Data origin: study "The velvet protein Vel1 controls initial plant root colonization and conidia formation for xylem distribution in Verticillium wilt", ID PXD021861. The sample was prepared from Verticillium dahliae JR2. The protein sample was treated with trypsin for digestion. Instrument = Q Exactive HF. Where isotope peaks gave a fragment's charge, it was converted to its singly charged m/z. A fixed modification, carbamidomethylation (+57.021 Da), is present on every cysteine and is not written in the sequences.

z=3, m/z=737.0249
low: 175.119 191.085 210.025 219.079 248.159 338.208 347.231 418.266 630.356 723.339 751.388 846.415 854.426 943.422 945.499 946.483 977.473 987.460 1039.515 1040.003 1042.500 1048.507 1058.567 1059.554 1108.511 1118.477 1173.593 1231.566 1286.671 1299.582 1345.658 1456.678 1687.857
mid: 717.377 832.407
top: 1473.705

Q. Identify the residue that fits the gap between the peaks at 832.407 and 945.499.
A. Taking the difference yields 113.092, in agreement with leucine or isoleucine (L/I), residue mass 113.084.

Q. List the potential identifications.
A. MSSSEADSKIDLLDSPDAVTK
P(correct): 99%
Alternative assignments: none in contention

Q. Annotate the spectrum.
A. y2 +TK = 248.159; y3 +V = 347.231; y4 +A = 418.266; y6 +PD = 630.356; y7 +S = 717.377; y8 +D = 832.407; y9 +L = 945.499; y10 +L = 1058.567; y11 +D = 1173.593; y12 +I = 1286.671; y16 = 1687.857; y20^2 = 1039.515; b2 +MS = 219.079; a2 = 191.085

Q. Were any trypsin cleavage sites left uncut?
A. Total missed: 1 (after K9).

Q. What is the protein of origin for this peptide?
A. Tyrosine--tRNA ligase (VDGE_07692, A0A444S4S3), residues 223 to 243 (other genes whose proteins hold it: 1).